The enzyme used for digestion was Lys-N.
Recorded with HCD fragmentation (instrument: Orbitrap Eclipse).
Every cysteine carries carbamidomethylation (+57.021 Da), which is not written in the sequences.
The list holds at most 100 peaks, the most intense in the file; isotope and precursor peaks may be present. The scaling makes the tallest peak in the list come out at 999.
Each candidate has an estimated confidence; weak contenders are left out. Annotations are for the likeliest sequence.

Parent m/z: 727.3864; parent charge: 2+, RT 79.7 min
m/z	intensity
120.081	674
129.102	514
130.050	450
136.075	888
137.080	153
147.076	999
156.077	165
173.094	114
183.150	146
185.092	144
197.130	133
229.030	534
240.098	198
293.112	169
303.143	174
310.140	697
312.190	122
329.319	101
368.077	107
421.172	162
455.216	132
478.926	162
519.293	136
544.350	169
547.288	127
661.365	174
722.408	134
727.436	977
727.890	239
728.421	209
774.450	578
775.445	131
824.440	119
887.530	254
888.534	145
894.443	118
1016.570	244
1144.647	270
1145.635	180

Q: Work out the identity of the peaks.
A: 147.076: y1; 136.075: Y immonium; 310.140: y2; 774.450: b8; 130.050: y1-NH3; 1144.647: b11; 887.530: b9; 1016.570: b10; 661.365: b7; 293.112: y2-NH3; 421.172: y3-NH3; 137.080: Y immonium iso1; 888.534: b9 iso1; 519.293: b5

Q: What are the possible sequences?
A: KVAGYAALLEQYQ
Conf.: very strong
Other possibilities: n/a

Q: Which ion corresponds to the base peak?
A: m/z 147.076 represents y1, namely the last residue (Q), charge 1+.

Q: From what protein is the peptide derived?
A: Alpha-soluble NSF attachment protein (NAPA, P54920), residues 167 to 179.